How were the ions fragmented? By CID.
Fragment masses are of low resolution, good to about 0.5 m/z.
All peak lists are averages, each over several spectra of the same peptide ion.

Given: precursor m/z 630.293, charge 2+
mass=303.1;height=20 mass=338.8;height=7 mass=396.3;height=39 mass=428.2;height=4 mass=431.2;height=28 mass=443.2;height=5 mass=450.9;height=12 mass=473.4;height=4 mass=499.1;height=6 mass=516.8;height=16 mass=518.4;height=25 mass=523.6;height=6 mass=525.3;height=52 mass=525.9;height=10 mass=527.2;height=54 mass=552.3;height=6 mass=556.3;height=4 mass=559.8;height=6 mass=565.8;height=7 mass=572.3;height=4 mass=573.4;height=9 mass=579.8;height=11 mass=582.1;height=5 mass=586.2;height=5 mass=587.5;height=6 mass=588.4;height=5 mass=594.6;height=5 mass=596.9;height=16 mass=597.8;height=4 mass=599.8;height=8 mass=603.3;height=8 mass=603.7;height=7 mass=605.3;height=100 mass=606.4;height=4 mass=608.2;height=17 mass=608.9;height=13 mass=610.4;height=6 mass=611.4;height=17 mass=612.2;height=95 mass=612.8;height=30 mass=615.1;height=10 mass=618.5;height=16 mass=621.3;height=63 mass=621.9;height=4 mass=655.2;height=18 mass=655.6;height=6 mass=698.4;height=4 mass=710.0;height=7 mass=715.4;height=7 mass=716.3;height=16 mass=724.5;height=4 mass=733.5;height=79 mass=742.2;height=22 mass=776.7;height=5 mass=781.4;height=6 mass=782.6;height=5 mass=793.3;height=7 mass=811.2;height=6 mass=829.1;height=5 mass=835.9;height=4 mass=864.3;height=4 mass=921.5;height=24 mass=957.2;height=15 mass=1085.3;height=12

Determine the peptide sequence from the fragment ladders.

Precursor: m/z 630.293; charge: 2+; neutral mass: 1258.571 Da.

Starting from water plus a proton (19.018), the y series reads from the C-terminus:
y2 303.1: +284.1 = possibly F + H, or H + M(+15.99), or K/Q + R
y3 431.2: +128.1 = K/Q
y4 518.4: +87.2 = S
y5 605.3: +86.9 = S
y6 733.5: +128.2 = K/Q
y7 864.3: +130.8 = M
y8 921.5: +57.2 = G
Difference between MH+ and the last y ion: 338.1 = an unassigned stretch

b ladder (N-terminus first), start = proton (1.007):
b? 396.3: +395.3 = an unassigned stretch
b? 527.2: +130.9 = M
b? 655.2: +128.0 = K/Q
b? 742.2: +87.0 = S
b? 957.2: +215.0 = possibly K/Q + S, or N + T
b? 1085.3: +128.1 = K/Q
Difference between MH+ less water and the last b ion: 156.3 = R

The steps fix [338.1 Da]GM(K/Q)SS(K/Q)(K/Q)R, where a mass stands for residues that they leave open.

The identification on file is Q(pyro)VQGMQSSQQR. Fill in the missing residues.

338.1: Q(pyro)VQ, 338.159 by calculation
Peptide mass: 1258.572 Da (calculated).

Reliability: 0.99
Peaks accounted for: y2 303.1, y3 431.2, y4 518.4, y5 605.3, y6 733.5, y7 864.3, y8 921.5, y9^2 525.3, b4 396.3, b5 527.2, b6 655.2, b7 742.2, b9 957.2, b10 1085.3, y6-H2O 715.4, y6-NH3 716.3, b8-H2O 811.2, prec-H2O^2 621.3, y5 13C 606.4